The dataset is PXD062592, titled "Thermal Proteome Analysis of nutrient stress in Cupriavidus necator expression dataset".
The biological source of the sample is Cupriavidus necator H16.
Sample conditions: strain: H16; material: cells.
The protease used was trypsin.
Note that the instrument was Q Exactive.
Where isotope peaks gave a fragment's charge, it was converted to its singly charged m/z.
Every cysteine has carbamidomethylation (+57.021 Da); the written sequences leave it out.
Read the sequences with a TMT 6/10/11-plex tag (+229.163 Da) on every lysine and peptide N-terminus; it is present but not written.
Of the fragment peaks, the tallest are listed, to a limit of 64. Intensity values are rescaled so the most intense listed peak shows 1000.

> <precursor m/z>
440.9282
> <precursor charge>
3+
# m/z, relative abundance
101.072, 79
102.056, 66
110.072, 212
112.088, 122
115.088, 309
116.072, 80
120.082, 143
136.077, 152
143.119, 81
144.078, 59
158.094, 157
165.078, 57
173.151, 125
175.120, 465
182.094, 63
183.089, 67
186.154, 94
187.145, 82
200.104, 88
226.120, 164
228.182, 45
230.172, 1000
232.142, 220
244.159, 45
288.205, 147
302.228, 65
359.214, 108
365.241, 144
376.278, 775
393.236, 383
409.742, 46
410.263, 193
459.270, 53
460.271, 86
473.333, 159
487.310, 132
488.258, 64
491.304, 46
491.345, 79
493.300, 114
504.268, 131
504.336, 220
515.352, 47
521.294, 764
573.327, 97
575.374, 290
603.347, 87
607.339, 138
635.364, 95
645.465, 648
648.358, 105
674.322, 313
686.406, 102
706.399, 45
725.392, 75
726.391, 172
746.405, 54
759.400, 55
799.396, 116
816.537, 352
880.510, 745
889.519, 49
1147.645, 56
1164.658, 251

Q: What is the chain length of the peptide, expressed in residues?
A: Residue count: 7.

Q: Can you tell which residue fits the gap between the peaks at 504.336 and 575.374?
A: Between the peaks lies a gap of 71.038, matching alanine (A), for which the residue mass is 71.037.

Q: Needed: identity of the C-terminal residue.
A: K, that is, lysine.

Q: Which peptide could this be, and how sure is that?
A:
  YQPQAQK 0.99

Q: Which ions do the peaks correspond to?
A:
- cleaved tag, 230.172
- y1, 376.278
- b2, 521.294
- b1, 393.236
- y3, 575.374
- y2, 504.336
- imm(Y), 136.077
- a1, 365.241
- y2-NH3, 487.310
- b2-NH3, 504.268
- a2, 493.300
- y4-NH3, 686.406
- imm(Q), 101.072
- b4, 746.405
- y2-NH3++, 244.159